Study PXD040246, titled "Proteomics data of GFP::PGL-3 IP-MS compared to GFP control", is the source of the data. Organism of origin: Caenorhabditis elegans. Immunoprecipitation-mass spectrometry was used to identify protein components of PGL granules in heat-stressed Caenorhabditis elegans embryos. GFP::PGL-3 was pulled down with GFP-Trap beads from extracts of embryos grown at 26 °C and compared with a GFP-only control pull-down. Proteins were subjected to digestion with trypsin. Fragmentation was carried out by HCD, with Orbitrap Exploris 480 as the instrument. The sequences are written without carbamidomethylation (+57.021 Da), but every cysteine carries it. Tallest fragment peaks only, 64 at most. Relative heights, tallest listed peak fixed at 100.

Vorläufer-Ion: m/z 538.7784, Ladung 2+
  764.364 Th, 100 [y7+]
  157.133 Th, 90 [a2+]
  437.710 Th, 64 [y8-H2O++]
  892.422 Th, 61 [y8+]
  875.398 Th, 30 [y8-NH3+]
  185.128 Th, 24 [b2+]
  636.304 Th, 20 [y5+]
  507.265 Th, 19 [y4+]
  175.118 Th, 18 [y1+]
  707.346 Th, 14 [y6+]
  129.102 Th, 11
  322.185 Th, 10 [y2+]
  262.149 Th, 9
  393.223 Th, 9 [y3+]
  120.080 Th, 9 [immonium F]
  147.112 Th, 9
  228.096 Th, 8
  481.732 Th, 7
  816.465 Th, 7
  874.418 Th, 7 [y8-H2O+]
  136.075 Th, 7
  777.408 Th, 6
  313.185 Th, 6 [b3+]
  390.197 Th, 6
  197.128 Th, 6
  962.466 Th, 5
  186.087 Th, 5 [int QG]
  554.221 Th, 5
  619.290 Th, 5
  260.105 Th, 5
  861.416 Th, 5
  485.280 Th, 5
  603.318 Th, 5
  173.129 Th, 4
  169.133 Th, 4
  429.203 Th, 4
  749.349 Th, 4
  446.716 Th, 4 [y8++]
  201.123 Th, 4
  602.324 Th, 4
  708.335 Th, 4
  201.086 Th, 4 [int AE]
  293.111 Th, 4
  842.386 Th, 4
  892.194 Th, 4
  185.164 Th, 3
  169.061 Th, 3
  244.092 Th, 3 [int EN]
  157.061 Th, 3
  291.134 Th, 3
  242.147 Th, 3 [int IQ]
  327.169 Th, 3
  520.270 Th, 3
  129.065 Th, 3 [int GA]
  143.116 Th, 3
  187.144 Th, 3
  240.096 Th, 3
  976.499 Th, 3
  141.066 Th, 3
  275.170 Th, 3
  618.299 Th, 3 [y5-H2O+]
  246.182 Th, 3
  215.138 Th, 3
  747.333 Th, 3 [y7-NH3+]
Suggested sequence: AIQGAENAFR 99%
Mods: none
Elemental formula: C46H73N15O15
Monoisotopic mass: 1075.5411 Da
Error: +1.1 ppm
Backbone bonds with an ion: 8 of 9
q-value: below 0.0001
Protein: Condensin complex subunit 1 (dpy-28, Q9U2M1)
Stretches of unproven order: A1-I2